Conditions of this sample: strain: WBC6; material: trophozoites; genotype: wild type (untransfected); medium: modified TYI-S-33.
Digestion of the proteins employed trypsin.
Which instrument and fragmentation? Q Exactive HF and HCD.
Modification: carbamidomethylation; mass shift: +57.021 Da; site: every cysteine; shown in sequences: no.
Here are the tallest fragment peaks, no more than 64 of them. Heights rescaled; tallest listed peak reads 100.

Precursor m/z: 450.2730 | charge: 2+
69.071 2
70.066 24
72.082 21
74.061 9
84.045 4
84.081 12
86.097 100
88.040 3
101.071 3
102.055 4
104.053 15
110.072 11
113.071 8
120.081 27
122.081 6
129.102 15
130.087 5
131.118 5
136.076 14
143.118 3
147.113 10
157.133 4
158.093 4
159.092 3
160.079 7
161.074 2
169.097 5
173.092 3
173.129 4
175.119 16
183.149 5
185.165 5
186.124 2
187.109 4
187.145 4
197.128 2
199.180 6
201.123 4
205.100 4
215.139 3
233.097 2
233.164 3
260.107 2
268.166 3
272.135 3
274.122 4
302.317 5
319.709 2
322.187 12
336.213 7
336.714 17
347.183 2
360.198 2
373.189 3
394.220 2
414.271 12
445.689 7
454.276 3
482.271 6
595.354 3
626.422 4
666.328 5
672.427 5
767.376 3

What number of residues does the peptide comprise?
Peptide length = 8 residues.

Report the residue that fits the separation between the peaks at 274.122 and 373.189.
The match is valine (V): gap 99.067, residue mass 99.068.

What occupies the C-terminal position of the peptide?
Residue: lysine (K).

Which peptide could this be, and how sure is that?
#1 ICVIPAVK | highly likely, 95%

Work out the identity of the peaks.
70.066 (immonium P); 72.082 (immonium V); 84.081 (immonium K-NH3); 86.097 (immonium L/I); 129.102 (y1-H2O); 130.087 (y1-NH3); 147.113 (y1); 268.166 (internal PAV); 274.122 (b2); 373.189 (b3); 414.271 (y4); 626.422 (y6)

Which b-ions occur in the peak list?
b2 and b3.

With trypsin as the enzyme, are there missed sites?
No site was missed.

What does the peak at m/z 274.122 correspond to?
Peak m/z 274.122 -> b2: the first 2 residues (IC), charge 1+.

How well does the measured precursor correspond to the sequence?
Theoretical m/z 450.2728; mass error +0.5 ppm.